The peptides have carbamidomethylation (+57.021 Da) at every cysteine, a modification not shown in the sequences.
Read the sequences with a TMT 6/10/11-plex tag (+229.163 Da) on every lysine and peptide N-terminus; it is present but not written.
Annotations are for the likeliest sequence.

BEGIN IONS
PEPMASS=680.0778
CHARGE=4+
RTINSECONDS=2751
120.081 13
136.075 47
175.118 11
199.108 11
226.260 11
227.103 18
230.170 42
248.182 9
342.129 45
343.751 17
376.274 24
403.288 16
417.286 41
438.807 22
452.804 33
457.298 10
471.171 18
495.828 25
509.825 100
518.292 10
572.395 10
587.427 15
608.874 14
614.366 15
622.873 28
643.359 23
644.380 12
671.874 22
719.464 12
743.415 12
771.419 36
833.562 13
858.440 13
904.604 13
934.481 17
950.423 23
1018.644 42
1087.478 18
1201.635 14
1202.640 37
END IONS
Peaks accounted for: 136.075 [Imm-Y], 175.118 [y1+], 230.170 [whole tag], 457.298 [b2+], 471.171 [internal PEED], 518.292 [y4+], 643.359 [b4+], 771.419 [b5+], 934.481 [b6+], 950.423 [y8+], 1087.478 [y9+]
Top hit: VQADQYIPEEDIHGEMDTIER
Conf.: 90%
Other contenders: nothing close
Elemental formula: C113[13C]4H182N29[15N]O42S | Mass error: -1.2 ppm | Bonds covered: 8 of 20 | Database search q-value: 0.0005 | From protein: MICAL-like protein 1 (MICALL1, Q8N3F8) | Position in protein: 673-693 | Residues the ladder does not order: V1-Q2, A3-D4, I7-I12, G14-D17, T18-E20

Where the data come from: Derived from Homo sapiens. Sample details: strain: SaOS-2; material: osteosarcoma cells; tmt mix: MST4 overexpression and empty vector control, three replicates each. Protease used: trypsin. Mass spectrometer Orbitrap Fusion, fragmentation HCD.